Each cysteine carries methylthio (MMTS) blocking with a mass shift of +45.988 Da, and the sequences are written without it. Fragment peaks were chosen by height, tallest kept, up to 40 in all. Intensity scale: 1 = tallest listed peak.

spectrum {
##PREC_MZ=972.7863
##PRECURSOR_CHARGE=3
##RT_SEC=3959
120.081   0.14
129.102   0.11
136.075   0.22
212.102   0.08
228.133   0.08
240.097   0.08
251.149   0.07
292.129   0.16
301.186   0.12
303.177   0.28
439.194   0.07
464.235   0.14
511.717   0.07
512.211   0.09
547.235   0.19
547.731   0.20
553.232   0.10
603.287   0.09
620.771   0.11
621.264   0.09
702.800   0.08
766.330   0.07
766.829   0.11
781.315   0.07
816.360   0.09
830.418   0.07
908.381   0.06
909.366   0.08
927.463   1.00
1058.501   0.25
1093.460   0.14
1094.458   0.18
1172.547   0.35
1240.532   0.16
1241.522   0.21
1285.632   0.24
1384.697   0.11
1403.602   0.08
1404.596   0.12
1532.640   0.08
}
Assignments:
mz,ion
303.177,y2 +QR
603.287,y5 +NAD
830.418,y7 +NL
927.463,y8 +P
464.235,y8(2+)
1058.501,y9 +M
1172.547,y10 +N
1285.632,y11 +L
1384.697,y12 +V
781.315,b7
909.366,b8 +Q
512.211,b9(2+) +N
1094.458,b10 +A
547.731,b10(2+)
1241.522,b11 +F
621.264,b11(2+)
1404.596,b12 +Y
702.800,b12(2+)
1532.640,b13 +Q
766.829,b13(2+)
816.360,b14(2+) +V
212.102,int. PN
228.133,int. QV
292.129,int. YQ
120.081,immonium F
136.075,immonium Y
Peptide candidates:
  AQHDEAQ(deam)QNAFYQVLNMPNLNADQR | 0.50
  AQ(deam)HDEAQQNAFYQVLNMPNLNADQR | 0.40
Protein: Immunoglobulin G-binding protein A (spa, P38507); Species: Staphylococcus aureus; Measured neutral mass: 2915.337 Da

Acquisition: Digestion protease: trypsin. These are HCD spectra.